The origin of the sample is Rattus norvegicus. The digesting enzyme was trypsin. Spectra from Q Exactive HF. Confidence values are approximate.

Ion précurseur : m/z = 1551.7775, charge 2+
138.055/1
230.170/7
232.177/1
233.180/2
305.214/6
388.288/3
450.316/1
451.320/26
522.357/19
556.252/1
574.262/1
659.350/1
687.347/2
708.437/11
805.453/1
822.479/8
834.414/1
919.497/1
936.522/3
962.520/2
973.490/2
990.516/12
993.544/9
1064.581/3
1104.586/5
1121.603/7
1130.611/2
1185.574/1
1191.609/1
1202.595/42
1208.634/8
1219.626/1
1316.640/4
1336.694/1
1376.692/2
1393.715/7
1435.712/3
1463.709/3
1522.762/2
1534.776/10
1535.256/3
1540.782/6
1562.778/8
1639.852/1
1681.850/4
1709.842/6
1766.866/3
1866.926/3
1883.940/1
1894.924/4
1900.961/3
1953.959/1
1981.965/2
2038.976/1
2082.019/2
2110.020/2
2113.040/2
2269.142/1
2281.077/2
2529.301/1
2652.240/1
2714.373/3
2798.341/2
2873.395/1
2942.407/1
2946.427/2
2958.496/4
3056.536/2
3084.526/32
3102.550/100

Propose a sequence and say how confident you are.
SGPFGQIFRPDNFVFGQSGAGNNWAK[TMTpro]
Assignment confidence: 99%
Other candidates: none found

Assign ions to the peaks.
305.214 (intact tag) | 451.320 (y1) | 522.357 (y2) | 556.252 (b6-H2O) | 574.262 (b6) | 659.350 (a7) | 687.347 (b7) | 708.437 (y3) | 805.453 (y4-NH3) | 822.479 (y4) | 834.414 (b8) | 919.497 (y5-NH3) | 936.522 (y5) | 962.520 (a9) | 973.490 (b9-NH3) | 990.516 (b9) | 993.544 (y6) | 1064.581 (y7) | 1121.603 (y8) | 1185.574 (b11-NH3) | 1191.609 (y9-NH3) | 1202.595 (b11) | 1208.634 (y9) | 1316.640 (b12) | 1336.694 (y10) | 1376.692 (y11-NH3) | 1393.715 (y11) | 1435.712 (a13) | 1463.709 (b13) | 1522.762 (y12-H2O) | 1534.776 (a14) | 1540.782 (y12) | 1562.778 (b14) | 1639.852 (y13) | 1681.850 (a15) | 1709.842 (b15) | 1766.866 (b16) | 1866.926 (a17) | 1883.940 (y15-NH3) | 1894.924 (b17) | 1900.961 (y15) | 1953.959 (a18) | 1981.965 (b18) | 2038.976 (b19) | 2082.019 (a20) | 2110.020 (b20) | 2113.040 (y17) | 2269.142 (y18) | 2281.077 (b22) | 2529.301 (y20) | 2652.240 (b25) | 2714.373 (y22) | 2958.496 (y24) | 3102.550 (prec)

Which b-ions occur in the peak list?
b6, b7, b8, b9, b11, b12, b13, b14, b15, b16, b17, b18, b19, b20, b22 and b25.

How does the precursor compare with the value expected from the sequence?
The error is -0.9 ppm relative to the theoretical m/z of 1551.7789.